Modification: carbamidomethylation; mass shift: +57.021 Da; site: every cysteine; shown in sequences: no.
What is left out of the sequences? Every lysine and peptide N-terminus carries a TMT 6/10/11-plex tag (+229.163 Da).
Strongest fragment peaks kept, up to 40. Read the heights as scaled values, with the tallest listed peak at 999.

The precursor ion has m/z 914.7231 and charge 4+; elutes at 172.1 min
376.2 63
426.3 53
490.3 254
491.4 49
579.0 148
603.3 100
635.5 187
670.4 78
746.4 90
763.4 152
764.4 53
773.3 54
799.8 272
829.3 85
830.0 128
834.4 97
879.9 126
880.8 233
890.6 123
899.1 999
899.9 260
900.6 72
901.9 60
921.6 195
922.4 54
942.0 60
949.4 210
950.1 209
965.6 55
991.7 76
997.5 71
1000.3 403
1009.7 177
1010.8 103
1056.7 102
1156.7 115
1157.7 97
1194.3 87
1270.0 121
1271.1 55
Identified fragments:
376.2 y_1
426.3 b_2
490.3 y_2
491.4 y_2 iso1
579.0 b_8^2
603.3 y_3
635.5 b_9^2
670.4 b_4
746.4 y_4-17
763.4 y_4
764.4 y_4 iso1
834.4 y_5
899.1 y_14^2
921.6 b_14-18^2
949.4 y_15^2
997.5 y_6
1000.3 y_16^2
1009.7 b_7
1010.8 b_7 iso1
1056.7 y_17^2
1156.7 b_8
1157.7 b_8 iso1
1194.3 y_19^2
1270.0 b_9
1271.1 b_9 iso1
Match: PVLMEPIFLCDITTPQEAM[Oxidation]GGIYACLNK (firm)
PTMs: oxidation on M19
Monoisotopic mass: 3654.8576 Da
Mass error: +1.6 ppm
Matched intensity: 68%
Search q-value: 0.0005
Observed mass: 3654.863 Da

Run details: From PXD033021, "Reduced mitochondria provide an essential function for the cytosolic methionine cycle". Sample source (organism): Paratrimastix pyriformis. Differential centrifugation fractions (9 pellets plus cytosol); SP3 trypsin digestion; TMT10plex labelling; pooled and high-pH reversed-phase fractionated into 8 fractions; nanoLC on 50 cm EASY-Spray column, Orbitrap Fusion SPS-MS3. Experimental condition: material: cells; tmt channels: differential centrifugation subcellular fractions (LOPIT). Proteins were digested with trypsin. Which instrument and fragmentation? Orbitrap Fusion and CID. The fragment scans are low resolution (about ±0.5 m/z).